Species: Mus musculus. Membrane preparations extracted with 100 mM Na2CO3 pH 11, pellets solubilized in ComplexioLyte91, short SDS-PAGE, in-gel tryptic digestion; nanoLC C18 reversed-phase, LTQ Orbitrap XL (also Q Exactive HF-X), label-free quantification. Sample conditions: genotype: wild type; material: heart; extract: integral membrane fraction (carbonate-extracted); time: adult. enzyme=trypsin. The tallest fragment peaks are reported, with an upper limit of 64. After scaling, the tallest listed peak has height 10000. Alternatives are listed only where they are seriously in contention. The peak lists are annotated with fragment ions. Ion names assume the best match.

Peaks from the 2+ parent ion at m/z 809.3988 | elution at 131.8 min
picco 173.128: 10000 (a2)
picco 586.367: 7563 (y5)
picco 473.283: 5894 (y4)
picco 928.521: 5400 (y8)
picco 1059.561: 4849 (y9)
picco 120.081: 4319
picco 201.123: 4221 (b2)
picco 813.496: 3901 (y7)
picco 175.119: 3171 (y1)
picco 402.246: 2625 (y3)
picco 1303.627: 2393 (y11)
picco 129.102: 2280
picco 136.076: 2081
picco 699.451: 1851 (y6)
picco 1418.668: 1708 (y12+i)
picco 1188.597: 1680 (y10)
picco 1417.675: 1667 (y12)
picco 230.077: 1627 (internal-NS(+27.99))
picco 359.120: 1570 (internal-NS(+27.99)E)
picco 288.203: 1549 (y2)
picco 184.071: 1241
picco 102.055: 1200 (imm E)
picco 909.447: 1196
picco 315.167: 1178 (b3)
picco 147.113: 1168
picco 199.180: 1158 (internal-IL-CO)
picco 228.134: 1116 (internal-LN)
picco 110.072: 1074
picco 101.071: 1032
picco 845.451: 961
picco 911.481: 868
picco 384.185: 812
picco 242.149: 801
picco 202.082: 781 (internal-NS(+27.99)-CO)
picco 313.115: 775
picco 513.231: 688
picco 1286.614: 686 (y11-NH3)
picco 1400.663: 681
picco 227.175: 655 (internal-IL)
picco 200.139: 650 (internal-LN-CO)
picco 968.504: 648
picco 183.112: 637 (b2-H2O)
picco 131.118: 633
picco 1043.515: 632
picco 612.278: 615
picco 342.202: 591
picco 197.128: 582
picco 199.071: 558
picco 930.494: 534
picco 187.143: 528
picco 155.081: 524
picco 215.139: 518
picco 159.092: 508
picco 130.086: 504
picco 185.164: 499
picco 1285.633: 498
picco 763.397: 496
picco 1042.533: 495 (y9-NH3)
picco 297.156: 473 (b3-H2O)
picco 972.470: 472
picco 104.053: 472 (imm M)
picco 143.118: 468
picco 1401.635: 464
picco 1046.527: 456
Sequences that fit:
#1 SLNS(+27.99)EMDNILANLR	90%
Mods: formylation on S4
Elemental formula: C66H112N20O25S
Intensity explained: 70%
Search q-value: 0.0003
From protein: Trifunctional enzyme subunit alpha, mitochondrial (Hadha, Q8BMS1)
Protein positions: 647-660
Species: Mus musculus
Observed mass: 1616.783 Da